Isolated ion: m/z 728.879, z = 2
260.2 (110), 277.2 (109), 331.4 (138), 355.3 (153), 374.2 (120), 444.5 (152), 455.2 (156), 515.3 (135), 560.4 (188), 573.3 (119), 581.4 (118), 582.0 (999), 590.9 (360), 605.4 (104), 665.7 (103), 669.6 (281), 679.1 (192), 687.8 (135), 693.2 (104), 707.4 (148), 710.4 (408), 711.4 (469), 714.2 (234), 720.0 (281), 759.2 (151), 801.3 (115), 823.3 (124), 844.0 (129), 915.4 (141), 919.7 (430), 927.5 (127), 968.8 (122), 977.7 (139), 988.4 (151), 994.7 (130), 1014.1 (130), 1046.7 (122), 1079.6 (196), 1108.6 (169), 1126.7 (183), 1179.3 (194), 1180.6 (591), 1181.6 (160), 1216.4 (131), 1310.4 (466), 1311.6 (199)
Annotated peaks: y2 +IK = 260.2, y3 +A = 331.4, y4 +L = 444.5, y5 +A = 515.3, y8 +YQI = 919.7, y9 +C[+57.0215] = 1079.6, y10 +T = 1180.6, y10^2 = 590.9, b2 +FE = 277.2, b9 = 1126.7, y10-H2O^2 = 582.0, b9-H2O = 1108.6, precursor-H2O^2 = 720.0, y10 iso1 = 1181.6
Best candidate: FETC[+57.0215]YQIALAIK - confident, 99%
Modified residues: carbamidomethylation on C4
Elemental formula: C67H105N15O19S
Bond coverage: 7 of 11
Stretches of unproven order: F1-E2, Y5-I7, I11-K12

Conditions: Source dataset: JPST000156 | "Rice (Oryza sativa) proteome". The biological source of the sample is Oryza sativa. Sample details: material: undifferentiated cultured cells; extract: tryptic digest. Protease: trypsin. The mass spectrometer was LTQ Orbitrap. Low-resolution MS/MS; allow 0.5 m/z on fragment masses.